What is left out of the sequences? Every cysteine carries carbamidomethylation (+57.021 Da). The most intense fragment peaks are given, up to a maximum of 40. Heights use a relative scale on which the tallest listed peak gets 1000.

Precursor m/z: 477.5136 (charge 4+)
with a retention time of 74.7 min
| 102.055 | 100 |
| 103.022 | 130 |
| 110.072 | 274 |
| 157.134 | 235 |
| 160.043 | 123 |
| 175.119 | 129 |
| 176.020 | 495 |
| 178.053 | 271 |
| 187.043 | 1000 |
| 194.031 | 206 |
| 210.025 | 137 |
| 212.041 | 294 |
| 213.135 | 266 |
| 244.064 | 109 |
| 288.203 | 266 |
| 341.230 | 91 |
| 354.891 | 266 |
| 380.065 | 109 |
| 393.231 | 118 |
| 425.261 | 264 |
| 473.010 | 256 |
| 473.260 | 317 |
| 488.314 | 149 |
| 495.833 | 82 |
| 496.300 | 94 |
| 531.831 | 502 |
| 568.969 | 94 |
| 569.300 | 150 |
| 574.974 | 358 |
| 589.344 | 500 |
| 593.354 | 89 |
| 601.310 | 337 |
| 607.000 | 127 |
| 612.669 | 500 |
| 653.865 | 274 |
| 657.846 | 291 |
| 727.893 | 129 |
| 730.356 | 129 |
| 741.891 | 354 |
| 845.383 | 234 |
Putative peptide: ALRMEEDSIRLPAHLR 0.99
Mods: none; Calculated monoisotopic mass: 1906.0207 Da; Precursor error: +2.4 ppm; Intensity explained: 65%; Cleavages seen: 12 of 15; Organism: Homo sapiens; Precursor neutral mass: 1906.025 Da
Matched peaks: {"102.055": "immonium E", "110.072": "immonium H", "157.134": "a2", "175.119": "y1", "213.135": "y3 2+", "288.203": "y2", "341.230": "b3", "354.891": "y9 3+", "393.231": "y10 3+", "425.261": "y3", "473.010": "parent-H2O 4+", "473.260": "parent-NH3 4+", "488.314": "y8 2+", "496.300": "y4", "531.831": "y9 2+", "574.974": "y14 3+", "589.344": "y10 2+", "593.354": "y5", "601.310": "b5", "612.669": "y15 3+", "653.865": "y11 2+", "657.846": "b11 2+", "730.356": "b6", "741.891": "b13 2+", "845.383": "b7"}

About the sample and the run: Derived from Homo sapiens. Recorded for this sample: strain: U2OS; material: cells; method: Q Exactive HF. Digestion of the proteins employed trypsin. Which fragmentation method? HCD.